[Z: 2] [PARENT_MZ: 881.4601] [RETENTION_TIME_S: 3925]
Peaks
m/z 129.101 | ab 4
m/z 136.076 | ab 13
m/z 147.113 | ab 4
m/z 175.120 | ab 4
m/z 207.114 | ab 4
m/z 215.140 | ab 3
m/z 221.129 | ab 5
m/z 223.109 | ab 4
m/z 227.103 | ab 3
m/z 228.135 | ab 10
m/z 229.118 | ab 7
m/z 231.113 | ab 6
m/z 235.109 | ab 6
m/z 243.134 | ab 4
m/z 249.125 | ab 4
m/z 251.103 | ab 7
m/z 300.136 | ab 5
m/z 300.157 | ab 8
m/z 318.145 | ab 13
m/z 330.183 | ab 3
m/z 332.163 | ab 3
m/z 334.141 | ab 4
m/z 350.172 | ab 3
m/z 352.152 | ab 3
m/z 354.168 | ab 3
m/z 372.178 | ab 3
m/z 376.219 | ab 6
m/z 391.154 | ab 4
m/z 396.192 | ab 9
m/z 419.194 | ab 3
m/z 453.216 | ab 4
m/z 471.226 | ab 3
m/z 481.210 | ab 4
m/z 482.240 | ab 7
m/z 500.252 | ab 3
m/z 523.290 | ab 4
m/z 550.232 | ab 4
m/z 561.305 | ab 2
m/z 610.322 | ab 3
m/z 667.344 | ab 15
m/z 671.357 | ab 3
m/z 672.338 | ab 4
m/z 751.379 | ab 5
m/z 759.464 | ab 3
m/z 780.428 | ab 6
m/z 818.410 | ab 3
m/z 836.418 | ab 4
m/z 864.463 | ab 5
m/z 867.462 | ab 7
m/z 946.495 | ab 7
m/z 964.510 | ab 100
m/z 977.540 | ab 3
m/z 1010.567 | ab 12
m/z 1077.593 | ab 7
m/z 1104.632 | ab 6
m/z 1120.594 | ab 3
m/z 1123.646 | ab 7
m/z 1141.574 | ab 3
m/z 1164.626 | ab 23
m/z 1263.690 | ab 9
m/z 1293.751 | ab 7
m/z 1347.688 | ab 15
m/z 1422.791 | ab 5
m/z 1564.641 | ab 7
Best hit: FTSYVSIPSIGSFTQK
Estimated confidence: secure
Mods: none
Backbone bonds with an ion: 12 of 15
Neutral mass: 1760.906 Da
Order not shown by the fragments: F1-T2, S3-Y4, T14-Q15
Peak assignments: y1-H2O = 129.101; Y immonium = 136.076; y1 = 147.113; internal SF-CO = 207.114; a2 = 221.129; internal SY-CO = 223.109; b2-H2O = 231.113; internal SF = 235.109; b2 = 249.125; internal SY = 251.103; b3-H2O = 318.145; internal SYV-H2O = 332.163; internal TSY-H2O = 334.141; internal SYV = 350.172; internal TSY = 352.152; y3 = 376.219; b4-H2O = 481.210; y4 = 523.290; y5 = 610.322; y6 = 667.344; y7 = 780.428; y8 = 867.462; y9-H2O = 946.495; y9 = 964.510; y10 = 1077.593; y11 = 1164.626; y12 = 1263.690

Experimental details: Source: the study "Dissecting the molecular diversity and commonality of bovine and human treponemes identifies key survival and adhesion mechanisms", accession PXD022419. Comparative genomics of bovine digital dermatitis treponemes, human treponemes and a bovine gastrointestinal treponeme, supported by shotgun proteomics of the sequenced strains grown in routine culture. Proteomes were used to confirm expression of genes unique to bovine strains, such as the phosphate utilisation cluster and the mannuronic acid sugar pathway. Recorded for this sample: organism: Treponema phagedenis; material: cell pellet. Proteins were cut into peptides with trypsin. Instrument = Q Exactive.